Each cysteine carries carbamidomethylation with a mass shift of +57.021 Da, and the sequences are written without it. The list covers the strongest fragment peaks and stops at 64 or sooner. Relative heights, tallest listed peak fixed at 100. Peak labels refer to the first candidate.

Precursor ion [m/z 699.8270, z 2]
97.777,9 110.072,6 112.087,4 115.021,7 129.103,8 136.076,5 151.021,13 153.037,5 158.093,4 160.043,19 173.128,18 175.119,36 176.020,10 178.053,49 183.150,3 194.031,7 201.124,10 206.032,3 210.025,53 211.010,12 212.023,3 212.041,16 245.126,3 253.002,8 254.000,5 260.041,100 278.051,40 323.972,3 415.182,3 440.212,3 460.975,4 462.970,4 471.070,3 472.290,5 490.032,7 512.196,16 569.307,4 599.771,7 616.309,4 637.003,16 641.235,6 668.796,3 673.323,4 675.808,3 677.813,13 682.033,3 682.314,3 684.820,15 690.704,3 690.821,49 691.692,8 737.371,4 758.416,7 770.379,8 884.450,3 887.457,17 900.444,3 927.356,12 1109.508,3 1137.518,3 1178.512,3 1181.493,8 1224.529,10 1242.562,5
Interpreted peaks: 175.119 [y1], 472.290 [y4], 758.416 [y7], 887.457 [y8], 599.771 [y11²⁺], 201.124 [b2], 512.196 [b5], 641.235 [b6], 927.356 [b9], 1137.518 [b11], 1224.529 [b12], 158.093 [y1-NH3], 245.126 [y2-NH3], 569.307 [y5-NH3], 1181.493 [y11-NH3], 173.128 [a2], 1109.508 [a11], 690.821 [parent-H2O²⁺], 112.087 [Imm-R-NH3]
Peptide call: SLSSDEATNPISR with a sodium ion in place of a proton (+21.982 Da); the site is not settled (confidence 90%)
Protein match: FMR1-interacting protein NUFIP2 (Nufip2, Q5F2E7); Location: 111-123; Precursor neutral mass: 1397.639 Da

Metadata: Sample origin: Mus musculus. Recorded for this sample: material: embryonic stem cells; genotype: Usp7 knockout; treatment: anti-USP7 immunoprecipitation; extract: USP7 immunoprecipitate. Digestion of the proteins employed trypsin. Analysis was carried out on Q Exactive Plus.